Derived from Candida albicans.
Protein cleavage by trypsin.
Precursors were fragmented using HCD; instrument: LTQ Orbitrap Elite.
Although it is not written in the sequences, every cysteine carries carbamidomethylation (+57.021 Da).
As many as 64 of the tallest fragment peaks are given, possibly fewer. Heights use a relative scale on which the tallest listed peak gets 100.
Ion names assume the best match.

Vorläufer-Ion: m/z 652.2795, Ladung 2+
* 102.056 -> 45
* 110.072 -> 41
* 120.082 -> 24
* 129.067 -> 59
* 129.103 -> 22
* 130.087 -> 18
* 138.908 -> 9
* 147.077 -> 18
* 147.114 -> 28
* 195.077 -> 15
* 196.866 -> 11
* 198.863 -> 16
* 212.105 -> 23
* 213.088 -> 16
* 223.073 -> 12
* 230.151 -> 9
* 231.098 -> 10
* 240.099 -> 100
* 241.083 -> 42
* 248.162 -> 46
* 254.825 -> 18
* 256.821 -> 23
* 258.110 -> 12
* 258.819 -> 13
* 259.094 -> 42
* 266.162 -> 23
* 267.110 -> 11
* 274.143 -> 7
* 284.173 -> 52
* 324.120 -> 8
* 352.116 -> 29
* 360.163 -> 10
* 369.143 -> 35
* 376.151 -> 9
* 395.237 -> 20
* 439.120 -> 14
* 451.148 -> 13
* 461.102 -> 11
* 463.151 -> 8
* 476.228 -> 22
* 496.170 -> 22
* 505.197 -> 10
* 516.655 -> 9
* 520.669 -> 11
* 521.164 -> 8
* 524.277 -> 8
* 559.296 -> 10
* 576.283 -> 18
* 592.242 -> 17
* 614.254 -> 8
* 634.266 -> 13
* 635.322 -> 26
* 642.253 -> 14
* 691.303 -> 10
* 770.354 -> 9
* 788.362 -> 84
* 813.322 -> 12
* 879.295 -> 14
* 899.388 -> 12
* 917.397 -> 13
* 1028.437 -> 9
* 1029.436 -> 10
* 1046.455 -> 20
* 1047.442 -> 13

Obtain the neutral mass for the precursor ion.
The value is 1302.544 Da, the product of (m/z − 1.00728) and 2.

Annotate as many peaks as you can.
| m/z | ion |
|---|---|
| 102.056 | a1 |
| 110.072 | imm(H) |
| 129.103 | y1-H2O |
| 130.087 | y1-NH3 |
| 147.114 | y1 |
| 213.088 | int PD |
| 231.098 | int EE-CO |
| 240.099 | b2-H2O |
| 241.083 | b2-NH3 |
| 258.110 | b2 |
| 259.094 | int EE |
| 266.162 | y2-H2O |
| 267.110 | int EH |
| 284.173 | y2 |
| 369.143 | b3-H2O |
| 376.151 | int PDY |
| 505.197 | int EPDY |
| 576.283 | y4 |
| 642.253 | int PDYEH |
| 691.303 | y5 |
| 770.354 | y6-H2O |
| 788.362 | y6 |
| 899.388 | y7-H2O |
| 917.397 | y7 |
| 1028.437 | y8-H2O |
| 1029.436 | y8-H2O M+1 |
| 1046.455 | y8 |

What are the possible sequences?
EQEEPDYEHK
Posterior probability: 0.99

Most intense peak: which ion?
The peak at m/z 240.099 is the ion b2-H2O, which here means the first 2 residues (EQ), charge 1+ after loss of water.

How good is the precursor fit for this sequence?
Compared with the calculated m/z (652.2755), the error amounts to +6.1 ppm.

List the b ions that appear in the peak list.
b2.

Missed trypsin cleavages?
No.